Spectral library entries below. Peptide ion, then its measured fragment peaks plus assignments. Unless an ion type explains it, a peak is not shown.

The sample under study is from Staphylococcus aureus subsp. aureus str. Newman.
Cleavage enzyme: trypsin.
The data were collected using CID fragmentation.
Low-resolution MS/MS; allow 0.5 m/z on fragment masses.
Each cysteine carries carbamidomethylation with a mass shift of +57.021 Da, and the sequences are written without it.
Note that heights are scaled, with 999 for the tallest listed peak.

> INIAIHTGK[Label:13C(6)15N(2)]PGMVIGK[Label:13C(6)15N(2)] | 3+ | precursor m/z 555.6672
228.05	126	b2
341.32	29	b3
355.22	58	y7²⁺
478.98	75	b9²⁺
502.30	27	y10²⁺
537.31	46	y5-H2O
570.76	107	y11²⁺
627.57	190	y12²⁺
662.99	586	y13²⁺
709.57	144	y7
710.64	78	y7 iso1
719.53	999	y14²⁺
776.65	409	y15²⁺
Confidence in the match: 99%